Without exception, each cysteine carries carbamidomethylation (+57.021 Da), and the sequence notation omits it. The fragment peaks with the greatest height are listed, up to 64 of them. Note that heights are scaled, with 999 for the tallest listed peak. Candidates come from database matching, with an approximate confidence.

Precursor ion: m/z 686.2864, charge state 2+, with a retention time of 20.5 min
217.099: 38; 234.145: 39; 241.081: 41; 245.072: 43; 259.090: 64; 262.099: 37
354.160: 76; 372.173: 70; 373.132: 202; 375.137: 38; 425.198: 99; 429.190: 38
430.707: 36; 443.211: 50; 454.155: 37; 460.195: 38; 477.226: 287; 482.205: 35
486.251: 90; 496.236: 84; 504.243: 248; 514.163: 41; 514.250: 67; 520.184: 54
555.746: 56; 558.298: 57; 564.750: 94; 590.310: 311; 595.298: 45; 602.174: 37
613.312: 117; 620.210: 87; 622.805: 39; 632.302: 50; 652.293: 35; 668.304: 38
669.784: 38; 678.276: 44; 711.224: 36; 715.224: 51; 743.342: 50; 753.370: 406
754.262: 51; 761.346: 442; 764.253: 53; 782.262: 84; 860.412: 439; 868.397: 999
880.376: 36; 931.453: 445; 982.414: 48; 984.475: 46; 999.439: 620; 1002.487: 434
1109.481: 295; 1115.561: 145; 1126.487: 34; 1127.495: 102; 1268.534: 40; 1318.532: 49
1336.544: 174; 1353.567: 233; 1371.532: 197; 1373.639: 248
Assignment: DEQMDYLNESK
Reliability: 0.99
Not ruled out: none found
Precursor mass error: -5.7 ppm | Matched intensity: 42% | Bonds covered: 7 of 10 | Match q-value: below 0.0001 | Taxon: Periconia digitata | Neutral mass: 1370.558 Da
Peak annotations: 868.397 -> y(7) | 999.439 -> y(8) | 753.370 -> y(6) | 590.310 -> y(5) | 1109.481 -> y(9)-H2O | 477.226 -> y(4) | 373.132 -> b(3) | 1127.495 -> y(9) | 782.262 -> b(6) | 764.253 -> b(6)-H2O | 754.262 -> a(6) | 982.414 -> y(8)-NH3 | 245.072 -> b(2) | 234.145 -> y(2) | 460.195 -> y(4)-NH3 | 602.174 -> b(5)-NH3

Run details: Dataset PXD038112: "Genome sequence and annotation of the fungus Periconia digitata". Biological source: Periconia digitata. The sample: strain: Y3 (CNCM I-4278); material: mycelium. Proteolytic enzyme: trypsin. Recorded on timsTOF Pro.